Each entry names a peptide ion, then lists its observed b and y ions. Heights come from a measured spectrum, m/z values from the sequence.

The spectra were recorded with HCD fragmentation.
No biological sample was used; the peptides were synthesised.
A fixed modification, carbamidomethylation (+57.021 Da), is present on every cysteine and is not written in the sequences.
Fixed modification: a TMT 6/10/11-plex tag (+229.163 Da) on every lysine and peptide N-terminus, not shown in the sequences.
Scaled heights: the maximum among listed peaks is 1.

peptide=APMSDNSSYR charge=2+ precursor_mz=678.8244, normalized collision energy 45
{1056.442, 0.270} (y9)
{1019.467, 0.030} (b8)
{959.389, 0.090} (y8)
{932.435, 0.050} (b7)
{845.402, 0.090} (b6)
{828.348, 0.120} (y7)
{741.316, 0.070} (y6)
{731.360, 0.400} (b5)
{626.289, 0.990} (y5)
{616.333, 0.140} (b4)
{529.301, 0.310} (b3)
{512.246, 0.130} (y4)
{425.214, 0.110} (y3)
{398.260, 0.100} (b2)
{338.182, 0.180} (y2)
{301.207, 1.000} (b1)
{175.119, 0.820} (y1)

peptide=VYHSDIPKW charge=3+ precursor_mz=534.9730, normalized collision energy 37
{974.551, 0.040} (y6)
{944.504, 0.020} (b6)
{887.519, 0.030} (y5)
{831.420, 0.350} (b5)
{772.492, 0.070} (y4)
{716.393, 0.020} (b4)
{659.408, 0.950} (y3)
{629.361, 0.110} (b3)
{562.355, 0.250} (y2)
{492.302, 0.550} (b2)
{472.756, 0.020} (b6^2)
{416.214, 1.000} (b5^2)
{358.700, 0.150} (b4^2)
{330.208, 0.060} (y3^2)
{329.239, 0.180} (b1)
{315.184, 0.240} (b3^2)
{205.097, 0.060} (y1)

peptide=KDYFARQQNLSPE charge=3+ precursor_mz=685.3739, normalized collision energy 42
{1352.659, 0.010} (y11)
{1083.624, 0.010} (b5)
{1012.587, 0.020} (b4)
{865.518, 0.010} (b3)
{805.446, 0.100} (b9^2)
{748.425, 0.030} (b8^2)
{702.455, 0.070} (b2)
{684.395, 0.040} (b7^2)
{620.366, 0.070} (b6^2)
{587.428, 0.030} (b1)
{542.316, 0.080} (b5^2)
{506.797, 0.110} (b4^2)
{433.263, 0.070} (b3^2)
{351.731, 0.460} (b2^2)
{332.145, 0.060} (y3)
{294.218, 0.040} (b1^2)
{245.113, 1.000} (y2)
{148.060, 0.050} (y1)